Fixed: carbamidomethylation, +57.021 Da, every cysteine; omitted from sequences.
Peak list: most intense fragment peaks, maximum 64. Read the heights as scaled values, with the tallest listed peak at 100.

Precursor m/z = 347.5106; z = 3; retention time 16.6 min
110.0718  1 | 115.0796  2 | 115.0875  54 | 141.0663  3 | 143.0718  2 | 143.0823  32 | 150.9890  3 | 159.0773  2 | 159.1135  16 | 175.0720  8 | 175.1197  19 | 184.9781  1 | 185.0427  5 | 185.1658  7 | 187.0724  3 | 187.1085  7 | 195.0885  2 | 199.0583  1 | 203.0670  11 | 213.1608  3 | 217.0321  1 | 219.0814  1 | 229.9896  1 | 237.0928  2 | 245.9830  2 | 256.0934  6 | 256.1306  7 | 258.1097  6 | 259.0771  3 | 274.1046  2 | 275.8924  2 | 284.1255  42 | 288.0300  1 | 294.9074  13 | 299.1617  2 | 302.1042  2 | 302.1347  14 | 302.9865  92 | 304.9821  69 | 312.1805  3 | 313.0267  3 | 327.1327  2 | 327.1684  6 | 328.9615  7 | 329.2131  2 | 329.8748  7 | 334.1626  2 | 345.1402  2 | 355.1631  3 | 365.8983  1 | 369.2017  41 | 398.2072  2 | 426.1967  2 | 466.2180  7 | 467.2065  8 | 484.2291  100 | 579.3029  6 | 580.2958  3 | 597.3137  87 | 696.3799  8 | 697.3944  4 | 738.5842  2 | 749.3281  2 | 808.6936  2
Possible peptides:
1. AADSVLN[Deamidated]GHR [high, 99%]
Explained intensity: 65%; Cleavages seen: 8 of 9; Protein's organism: Homo sapiens; Precursor neutral mass: 1039.510 Da; Order taken from the database: none
Marked peaks:
H immonium: 110.0718
a2+: 115.0875
b2+: 143.0823
internal AD-CO: 159.0773
internal SV-CO: 159.1135
internal DS-CO: 175.0720
y1+: 175.1197
internal VL-CO: 185.1658
internal AD: 187.0724
internal SV: 187.1085
internal GH: 195.0885
internal DS: 203.0670
internal VL: 213.1608
internal ADS-H2O: 256.0934
b3+: 258.1097
internal ADS: 274.1046
internal DSV-H2O: 284.1255
y5++: 299.1617
internal DSV: 302.1347
y2+: 312.1805
b4-H2O+: 327.1327
b4+: 345.1402
y3+: 369.2017
b5-H2O+: 426.1967
y4-H2O+: 466.2180
y4-NH3+: 467.2065
y4+: 484.2291
y5+: 597.3137
y6+: 696.3799

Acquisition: The sample originates from Homo sapiens. Peptides were produced with trypsin as the protease. How were the ions fragmented? By HCD.